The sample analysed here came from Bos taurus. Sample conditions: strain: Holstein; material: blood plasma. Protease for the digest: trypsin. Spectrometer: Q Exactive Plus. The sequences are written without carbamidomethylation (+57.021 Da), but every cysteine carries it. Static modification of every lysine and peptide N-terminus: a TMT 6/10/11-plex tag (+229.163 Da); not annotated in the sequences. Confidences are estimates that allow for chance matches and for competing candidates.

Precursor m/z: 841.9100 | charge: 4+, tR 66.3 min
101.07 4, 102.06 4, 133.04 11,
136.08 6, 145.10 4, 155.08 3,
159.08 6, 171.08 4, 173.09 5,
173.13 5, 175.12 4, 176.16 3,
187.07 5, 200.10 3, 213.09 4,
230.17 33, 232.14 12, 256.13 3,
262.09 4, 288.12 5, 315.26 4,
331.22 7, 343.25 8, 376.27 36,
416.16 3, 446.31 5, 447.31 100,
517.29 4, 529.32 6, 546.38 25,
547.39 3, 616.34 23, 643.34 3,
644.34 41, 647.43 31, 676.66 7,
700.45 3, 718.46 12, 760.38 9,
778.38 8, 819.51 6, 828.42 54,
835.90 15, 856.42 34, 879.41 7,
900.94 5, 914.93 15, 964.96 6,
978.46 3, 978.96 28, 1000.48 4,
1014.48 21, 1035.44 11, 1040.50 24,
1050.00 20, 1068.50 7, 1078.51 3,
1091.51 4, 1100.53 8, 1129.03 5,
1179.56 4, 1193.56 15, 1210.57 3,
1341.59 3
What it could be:
1. TWQDCDYKDSAQAATGECTATVAK (probable)
Molecular formula: C134[13C]12H229N34[15N]3O49S2; Theoretical neutral mass: 3363.6320 Da; Intensity explained: 63%; Cleavages seen: 20 of 23; Species: Bos taurus; Neutral mass: 3363.611 Da
Fragment assignments: 376.27 [y1]; 447.31 [y2]; 546.38 [y3]; 647.43 [y4]; 718.46 [y5]; 819.51 [y6]; 331.22 [b1]; 517.29 [b2]; 760.38 [b4]; 1035.44 [b6]; 778.38 [b8 2+]; 835.90 [b9 2+]; 879.41 [b10 2+]; 914.93 [b11 2+]; 978.96 [b12 2+]; 1014.48 [b13 2+]; 1050.00 [b14 2+]; 1100.53 [b15 2+]; 1129.03 [b16 2+]; 1193.56 [b17 2+]; 700.45 [y5-H2O]; 1091.51 [b15-H2O 2+]; 145.10 [AT-CO internal]; 155.08 [AT-H2O internal]; 159.08 [SA internal]; 173.09 [AT internal]; 187.07 [GE internal]; 200.10 [AQ internal]; 262.09 [CT internal]; 288.12 [TGE internal]; 101.07 [Imm-Q]; 102.06 [Imm-E]; 133.04 [Imm-C(cam)]; 136.08 [Imm-Y]; 230.17 [intact tag]